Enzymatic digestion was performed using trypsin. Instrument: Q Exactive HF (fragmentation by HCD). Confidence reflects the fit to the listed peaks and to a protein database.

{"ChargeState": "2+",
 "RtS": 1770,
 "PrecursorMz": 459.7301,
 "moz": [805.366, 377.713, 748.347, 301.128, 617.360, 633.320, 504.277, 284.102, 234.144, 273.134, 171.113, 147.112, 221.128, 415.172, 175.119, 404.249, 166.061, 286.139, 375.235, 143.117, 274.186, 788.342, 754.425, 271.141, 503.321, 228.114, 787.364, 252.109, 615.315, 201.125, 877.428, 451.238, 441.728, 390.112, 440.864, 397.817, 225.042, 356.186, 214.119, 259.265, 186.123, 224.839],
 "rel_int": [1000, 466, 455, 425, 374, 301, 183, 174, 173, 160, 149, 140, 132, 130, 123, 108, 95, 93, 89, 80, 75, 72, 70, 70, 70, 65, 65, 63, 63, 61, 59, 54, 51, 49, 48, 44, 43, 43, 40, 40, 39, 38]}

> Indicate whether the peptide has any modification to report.
No reportable modification.

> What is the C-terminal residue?
Arginine, R.

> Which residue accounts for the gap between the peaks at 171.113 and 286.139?
Here the gap is 115.026, a match for aspartate (D) with its residue mass of 115.027.

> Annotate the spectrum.
y1+ +R 175.119, y2+ +V 274.186, y3+ +T 375.235, y4+ +E 504.277, y5+ +E 633.320, y6+ +D 748.347, y7+ +G 805.366, b2+ +LG 171.113, b3+ +D 286.139, y5-H2O+ 615.315, y7-H2O+ 787.364, y7-NH3+ 788.342, a2+ 143.117, int(TV) 201.125

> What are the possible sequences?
{"LGDEETVR": "99%"}